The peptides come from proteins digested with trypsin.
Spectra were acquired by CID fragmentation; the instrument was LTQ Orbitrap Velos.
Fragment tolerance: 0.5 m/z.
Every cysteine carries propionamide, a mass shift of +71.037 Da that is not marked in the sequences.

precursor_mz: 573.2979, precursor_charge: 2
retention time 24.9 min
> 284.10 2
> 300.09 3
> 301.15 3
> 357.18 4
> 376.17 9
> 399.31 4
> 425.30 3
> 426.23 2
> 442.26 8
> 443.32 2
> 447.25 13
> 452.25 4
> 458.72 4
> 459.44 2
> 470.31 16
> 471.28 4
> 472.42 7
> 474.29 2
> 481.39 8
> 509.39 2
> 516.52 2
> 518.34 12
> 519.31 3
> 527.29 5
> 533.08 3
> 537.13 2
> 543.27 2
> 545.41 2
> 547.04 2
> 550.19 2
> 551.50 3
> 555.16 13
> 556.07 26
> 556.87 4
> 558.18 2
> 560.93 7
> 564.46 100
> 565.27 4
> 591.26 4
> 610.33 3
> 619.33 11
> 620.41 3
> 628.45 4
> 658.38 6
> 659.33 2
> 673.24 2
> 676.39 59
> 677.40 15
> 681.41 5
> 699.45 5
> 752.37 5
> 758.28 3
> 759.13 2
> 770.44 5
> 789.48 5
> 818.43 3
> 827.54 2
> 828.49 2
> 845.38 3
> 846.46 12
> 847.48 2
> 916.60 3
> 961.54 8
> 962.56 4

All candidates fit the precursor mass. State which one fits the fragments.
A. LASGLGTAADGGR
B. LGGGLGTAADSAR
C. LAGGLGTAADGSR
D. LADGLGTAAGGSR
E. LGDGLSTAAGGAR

D (LADGLGTAAGGSR).

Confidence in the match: almost certain, 99%
Peaks accounted for:
564.46  parent-H2O++
676.39  y8
470.31  b5
677.40  y8 M+1
447.25  y5
518.34  y6
846.46  y10
619.33  y7
376.17  y4
442.26  a5
481.39  y11++
961.54  y11
658.38  y8-H2O
681.41  b8-H2O
752.37  b9-H2O
770.44  b9
789.48  y9
699.45  b8
527.29  b6
628.45  b7
452.25  b5-H2O
357.18  b4
471.28  b5 M+1
962.56  y11 M+1
620.41  y7 M+1
610.33  b7-H2O
519.31  y6 M+1
509.39  b6-H2O
828.49  y10-H2O
827.54  b10
847.48  y10 M+1